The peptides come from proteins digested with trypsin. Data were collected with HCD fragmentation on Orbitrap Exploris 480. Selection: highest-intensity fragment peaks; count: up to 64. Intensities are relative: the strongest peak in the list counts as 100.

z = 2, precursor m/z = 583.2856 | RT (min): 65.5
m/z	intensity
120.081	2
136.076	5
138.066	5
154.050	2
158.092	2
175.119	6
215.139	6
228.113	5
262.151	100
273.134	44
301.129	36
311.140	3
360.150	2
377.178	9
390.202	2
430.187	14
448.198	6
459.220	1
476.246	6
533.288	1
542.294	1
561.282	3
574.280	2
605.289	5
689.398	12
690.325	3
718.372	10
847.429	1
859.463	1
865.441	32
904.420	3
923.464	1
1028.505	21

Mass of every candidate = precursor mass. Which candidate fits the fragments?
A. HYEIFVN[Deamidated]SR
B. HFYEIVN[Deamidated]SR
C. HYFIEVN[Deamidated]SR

Chosen: C (HYFIEVN[Deamidated]SR). Compare the matched b and y ions: 9 for A, 9 for B and 13 for C.

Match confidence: very strong, 99%
Peaks accounted for: 120.081 -> F immonium, 136.076 -> Y immonium, 158.092 -> y1-17, 175.119 -> y1, 262.151 -> y2, 273.134 -> a2, 301.129 -> b2, 311.140 -> internal YF, 360.150 -> y3-17, 377.178 -> y3, 390.202 -> internal FIE, 430.187 -> b3-18, 448.198 -> b3, 459.220 -> y4-17, 476.246 -> y4, 533.288 -> a4, 561.282 -> b4, 574.280 -> prec-18^2, 605.289 -> y5, 690.325 -> b5, 718.372 -> y6, 847.429 -> y7-18, 865.441 -> y7, 904.420 -> b7, 1028.505 -> y8